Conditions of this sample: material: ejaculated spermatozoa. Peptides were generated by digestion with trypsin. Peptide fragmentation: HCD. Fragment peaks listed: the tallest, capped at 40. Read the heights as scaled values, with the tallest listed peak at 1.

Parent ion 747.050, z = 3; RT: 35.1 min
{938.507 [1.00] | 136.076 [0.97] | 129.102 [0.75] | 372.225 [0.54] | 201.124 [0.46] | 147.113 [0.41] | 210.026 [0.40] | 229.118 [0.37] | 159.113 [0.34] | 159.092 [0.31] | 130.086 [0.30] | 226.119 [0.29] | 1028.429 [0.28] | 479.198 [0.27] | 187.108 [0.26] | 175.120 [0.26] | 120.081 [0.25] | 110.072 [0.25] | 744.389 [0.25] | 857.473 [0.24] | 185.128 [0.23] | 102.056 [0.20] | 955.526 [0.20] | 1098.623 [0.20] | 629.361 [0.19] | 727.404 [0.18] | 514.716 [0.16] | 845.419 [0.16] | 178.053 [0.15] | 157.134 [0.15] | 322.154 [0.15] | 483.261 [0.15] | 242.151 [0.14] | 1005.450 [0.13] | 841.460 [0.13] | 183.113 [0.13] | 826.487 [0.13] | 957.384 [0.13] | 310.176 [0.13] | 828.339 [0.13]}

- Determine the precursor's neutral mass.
  M = (m/z − 1.00728) × 3 = 2238.128 Da.

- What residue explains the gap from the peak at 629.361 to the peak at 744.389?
  The distance between the peaks is 115.028, which fits the residue mass of aspartate (D), 115.027.

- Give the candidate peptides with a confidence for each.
  * M[+15.9949]WHQTQEALGALLDKEPQK	0.90

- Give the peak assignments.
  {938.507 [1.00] n/a | 136.076 [0.97] n/a | 129.102 [0.75] y1-18 | 372.225 [0.54] y3 | 201.124 [0.46] n/a | 147.113 [0.41] y1 | 210.026 [0.40] n/a | 229.118 [0.37] n/a | 159.113 [0.34] n/a | 159.092 [0.31] immonium W | 130.086 [0.30] y1-17 | 226.119 [0.29] n/a | 1028.429 [0.28] b8 | 479.198 [0.27] b7^2+ | 187.108 [0.26] n/a | 175.120 [0.26] n/a | 120.081 [0.25] n/a | 110.072 [0.25] immonium H | 744.389 [0.25] y6 | 857.473 [0.24] y7 | 185.128 [0.23] n/a | 102.056 [0.20] immonium E | 955.526 [0.20] n/a | 1098.623 [0.20] y10 | 629.361 [0.19] y5 | 727.404 [0.18] n/a | 514.716 [0.16] b8^2+ | 845.419 [0.16] n/a | 178.053 [0.15] n/a | 157.134 [0.15] n/a | 322.154 [0.15] n/a | 483.261 [0.15] y4-18 | 242.151 [0.14] internal ALG | 1005.450 [0.13] n/a | 841.460 [0.13] n/a | 183.113 [0.13] n/a | 826.487 [0.13] n/a | 957.384 [0.13] b7 | 310.176 [0.13] n/a | 828.339 [0.13] b6}

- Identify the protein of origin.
  Dynein regulatory complex protein 11 (IQCA1, Q86XH1), residues 9 to 27.

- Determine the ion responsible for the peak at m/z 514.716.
  m/z: 514.716 | Ion: b8^2+ | Description: the first 8 residues (MWHQTQEA), charge 2+

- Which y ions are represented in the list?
  y1, y3, y5, y6, y7 and y10.

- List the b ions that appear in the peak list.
  b6, b7 and b8.